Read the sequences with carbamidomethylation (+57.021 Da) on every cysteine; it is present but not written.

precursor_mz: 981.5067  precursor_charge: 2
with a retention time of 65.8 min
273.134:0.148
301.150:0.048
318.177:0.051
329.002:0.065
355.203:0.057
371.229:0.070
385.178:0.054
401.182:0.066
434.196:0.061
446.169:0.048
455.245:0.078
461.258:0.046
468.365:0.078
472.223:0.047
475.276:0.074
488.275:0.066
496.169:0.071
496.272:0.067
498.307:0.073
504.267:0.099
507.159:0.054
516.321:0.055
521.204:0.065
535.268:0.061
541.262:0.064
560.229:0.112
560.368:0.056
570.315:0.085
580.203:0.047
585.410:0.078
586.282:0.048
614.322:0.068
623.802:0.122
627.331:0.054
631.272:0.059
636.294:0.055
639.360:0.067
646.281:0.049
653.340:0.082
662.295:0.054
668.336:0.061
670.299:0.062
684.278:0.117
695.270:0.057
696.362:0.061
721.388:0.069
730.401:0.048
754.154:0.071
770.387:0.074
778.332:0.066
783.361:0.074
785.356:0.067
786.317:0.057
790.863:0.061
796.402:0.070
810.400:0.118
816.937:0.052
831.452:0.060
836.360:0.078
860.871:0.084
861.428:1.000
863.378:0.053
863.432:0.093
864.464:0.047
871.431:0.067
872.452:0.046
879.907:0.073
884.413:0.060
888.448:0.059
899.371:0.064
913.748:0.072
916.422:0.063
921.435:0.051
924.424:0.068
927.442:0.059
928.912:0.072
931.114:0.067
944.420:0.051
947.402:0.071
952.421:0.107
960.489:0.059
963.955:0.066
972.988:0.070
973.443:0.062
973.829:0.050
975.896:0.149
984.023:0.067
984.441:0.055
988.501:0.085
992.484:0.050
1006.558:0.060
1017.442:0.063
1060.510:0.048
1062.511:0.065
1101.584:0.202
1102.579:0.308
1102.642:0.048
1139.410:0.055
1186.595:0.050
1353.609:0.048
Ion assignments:
504.267: y4
861.428: y7
796.402: y13++
371.229: b3
614.322: b5
988.501: b8
1101.584: b9
972.988: parent-NH3++
Candidates:
#1 LKEWGCTIIPPYIDEK | 0.90
PTMs: only the fixed ones | Chemical formula: C91H140N20O26S | Calculated monoisotopic mass: 1960.9968 Da | Matched intensity: 21% | Cleavages seen: 5 of 15 | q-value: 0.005

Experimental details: The analysed material came from Adineta vaga. Soluble protein extraction by Dounce lysis, dialysis, FASP tryptic digestion, nanoUHPLC (C18 25 cm) on timsTOF Pro (Bruker) nanoLC-MS/MS. Digestion: trypsin. The mass spectrometer used for acquisition was timsTOF Pro.